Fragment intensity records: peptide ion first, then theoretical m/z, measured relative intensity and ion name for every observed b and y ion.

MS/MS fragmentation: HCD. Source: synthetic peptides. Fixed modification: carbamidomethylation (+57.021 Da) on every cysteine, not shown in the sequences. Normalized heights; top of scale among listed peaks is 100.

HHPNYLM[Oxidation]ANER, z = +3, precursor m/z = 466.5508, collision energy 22
```
175.119 / 3 y1
243.614 / 7 b4++
245.124 / 2 y4++
275.125 / 20 b2
304.162 / 2 y2
318.642 / 13 y5++
325.146 / 46 b5++
375.184 / 14 y6++
381.688 / 29 b6++
418.204 / 12 y3
455.205 / 44 b7++
456.716 / 6 y7++
486.221 / 16 b4
489.242 / 52 y4
490.724 / 4 b8++
562.264 / 17 y9++
636.277 / 100 y5
649.284 / 63 b5
749.361 / 12 y6
762.368 / 13 b6
909.404 / 1 b7
912.424 / 3 y7
```

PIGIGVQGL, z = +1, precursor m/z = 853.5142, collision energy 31
```
132.102 / 7 y1
211.144 / 27 b2
268.166 / 100 b3
317.182 / 50 y3
381.250 / 51 b4
416.250 / 4 y4
438.271 / 61 b5
473.272 / 11 y5
537.340 / 66 b6
586.356 / 11 y6
643.377 / 29 y7
665.398 / 32 b7
722.420 / 8 b8
756.461 / 6 y8
```

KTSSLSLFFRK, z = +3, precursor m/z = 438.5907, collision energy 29
```
147.113 / 4 y1
225.645 / 3 y3++
230.150 / 2 b2
299.179 / 23 y4++
302.669 / 2 b6++
303.214 / 5 y2
317.182 / 1 b3
355.721 / 10 y5++
399.237 / 10 y6++
404.214 / 10 b4
450.282 / 49 y3
455.779 / 5 y7++
499.295 / 14 y8++
517.298 / 14 b5
542.811 / 21 y9++
584.330 / 7 b10++
593.335 / 38 y10++
597.351 / 100 y4
604.330 / 23 b6
710.435 / 24 y5
717.414 / 9 b7
797.467 / 27 y6
910.551 / 4 y7
997.583 / 5 y8
```

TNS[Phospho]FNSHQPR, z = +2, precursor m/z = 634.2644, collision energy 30
```
175.119 / 6 y1
216.098 / 24 b2
272.172 / 100 y2
369.686 / 3 y6++
383.096 / 6 b3
400.230 / 45 y3
443.220 / 16 y7++
526.719 / 30 y8++
537.289 / 26 y4
583.741 / 9 y9++
624.321 / 47 y5
738.364 / 47 y6
868.299 / 6 b7
885.433 / 40 y7
996.357 / 18 b8
1052.431 / 10 y8
```

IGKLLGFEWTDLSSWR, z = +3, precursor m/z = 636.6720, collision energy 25
```
171.113 / 3 b2
175.119 / 1 y1
299.208 / 3 b3
324.677 / 1 y5++
361.198 / 7 y2
412.292 / 7 b4
429.758 / 10 b8++
432.714 / 11 y7++
448.230 / 31 y3
522.797 / 19 b9++
525.376 / 23 b5
525.754 / 20 y8++
535.262 / 100 y4
573.321 / 14 b10++
582.397 / 3 b6
630.835 / 29 b11++
648.346 / 51 y5
687.377 / 6 b12++
692.320 / 1 y11++
729.466 / 19 b7
730.893 / 7 b13++
763.373 / 91 y6
805.404 / 1 y13++
858.508 / 43 b8
864.421 / 74 y7
869.452 / 3 y14++
897.962 / 16 y15++
1044.588 / 16 b9
1050.500 / 20 y8
1145.635 / 6 b10
1260.662 / 10 b11
```

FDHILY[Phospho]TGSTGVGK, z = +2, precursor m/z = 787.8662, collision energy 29
```
147.113 / 9 y1
204.134 / 39 y2
360.224 / 9 y4
400.162 / 98 b3
513.246 / 45 b4
605.325 / 17 y7
626.330 / 27 b5
656.818 / 71 y12++
706.373 / 19 y8
714.332 / 10 y13++
869.359 / 6 b6
949.403 / 55 y9
1062.487 / 100 y10
1175.571 / 44 y11
1371.598 / 10 b12
1428.620 / 7 b13
```

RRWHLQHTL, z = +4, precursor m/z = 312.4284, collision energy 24
```
132.102 / 12 y1
157.108 / 2 b2++
212.787 / 7 b4+++
233.150 / 10 y2
250.148 / 1 b3++
293.168 / 2 b6+++
306.179 / 4 y5++
318.677 / 39 b4++
338.855 / 23 b7+++
370.208 / 3 y3
372.537 / 31 b8+++
375.220 / 11 b5++
439.249 / 100 b6++
498.267 / 3 y4
507.778 / 33 b7++
877.490 / 1 b6
```

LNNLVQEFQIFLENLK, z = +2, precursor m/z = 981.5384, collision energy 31
```
147.113 / 5 y1
228.134 / 73 b2
342.177 / 100 b3
374.240 / 19 y3
455.261 / 33 b4
503.282 / 28 y4
554.330 / 7 b5
616.366 / 35 y5
763.435 / 41 y6
876.519 / 18 y7
1004.578 / 16 y8
1151.646 / 27 y9
1280.688 / 25 y10
1408.747 / 37 y11
1507.816 / 22 y12
```

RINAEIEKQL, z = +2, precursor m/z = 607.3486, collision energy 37
```
132.102 / 5 y1
260.160 / 9 y2
270.192 / 2 b2
384.235 / 4 b3
388.255 / 5 y3
455.272 / 6 b4
477.772 / 3 b8++
517.298 / 1 y4
541.801 / 30 b9++
584.315 / 65 b5
697.399 / 36 b6
826.442 / 100 b7
954.537 / 78 b8
```

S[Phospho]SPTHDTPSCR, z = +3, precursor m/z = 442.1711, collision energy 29
```
175.119 / 6 y1
260.121 / 52 y4++
310.645 / 2 y5++
335.150 / 8 y2
422.182 / 28 y3
436.688 / 54 y7++
487.211 / 27 y8++
519.234 / 100 y4
535.738 / 90 y9++
579.254 / 29 y10++
620.282 / 29 y5
735.309 / 32 y6
872.368 / 12 y7
973.416 / 6 y8
```

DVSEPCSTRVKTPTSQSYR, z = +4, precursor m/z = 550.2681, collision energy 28
```
175.119 / 4 y1
215.103 / 14 b2
302.135 / 2 b3
419.706 / 8 y7++
470.230 / 4 y8++
534.278 / 3 y9++
557.614 / 1 y14+++
589.965 / 100 y15+++
632.979 / 2 y16+++
640.305 / 3 y5
661.990 / 53 y17+++
712.386 / 2 y12++
741.353 / 2 y6
755.902 / 4 y13++
835.918 / 4 y14++
838.405 / 8 y7
884.444 / 31 y15++
939.453 / 2 y8
```